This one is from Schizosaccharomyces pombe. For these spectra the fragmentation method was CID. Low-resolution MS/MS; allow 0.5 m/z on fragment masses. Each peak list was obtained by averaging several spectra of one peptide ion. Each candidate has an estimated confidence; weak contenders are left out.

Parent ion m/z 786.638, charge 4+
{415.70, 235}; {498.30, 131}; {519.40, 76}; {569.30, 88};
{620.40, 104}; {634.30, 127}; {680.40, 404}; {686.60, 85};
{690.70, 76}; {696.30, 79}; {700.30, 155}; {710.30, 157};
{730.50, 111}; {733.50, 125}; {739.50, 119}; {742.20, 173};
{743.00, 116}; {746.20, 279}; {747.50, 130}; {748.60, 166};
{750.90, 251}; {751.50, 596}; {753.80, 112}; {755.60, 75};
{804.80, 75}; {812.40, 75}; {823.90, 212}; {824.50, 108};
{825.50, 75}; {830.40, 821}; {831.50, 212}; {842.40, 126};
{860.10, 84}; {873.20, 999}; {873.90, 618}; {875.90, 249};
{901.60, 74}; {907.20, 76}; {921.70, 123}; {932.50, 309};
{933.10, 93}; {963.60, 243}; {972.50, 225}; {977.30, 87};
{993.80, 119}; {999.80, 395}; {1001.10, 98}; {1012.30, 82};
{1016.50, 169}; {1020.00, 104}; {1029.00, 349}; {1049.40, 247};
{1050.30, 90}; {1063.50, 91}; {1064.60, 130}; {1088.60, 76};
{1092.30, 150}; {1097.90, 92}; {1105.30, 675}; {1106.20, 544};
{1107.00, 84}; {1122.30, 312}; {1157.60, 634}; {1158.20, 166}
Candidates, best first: {"SLLFEYHHENVNYVPTIADAPLTDEQK": 0.99}
Cleavages seen: 10 of 26
Protein: Probable ubiquitin carboxyl-terminal hydrolase 2 (ubp2, Q9P3U0)
Taxon: Schizosaccharomyces pombe
Peak labels:
y4	519.40
y5	620.40
b17^3	686.60
y13^2	700.30
b18^3	710.30
y6	733.50
y7-H2O	812.40
b13^2	823.90
y7	830.40
y7 isotope	831.50
b14^2	873.20
y8	901.60
b16-H2O^2	963.60
b16^2	972.50
y9	1016.50
b17^2	1029.00
b18^2	1064.60
b19^2	1122.30
b20^2	1157.60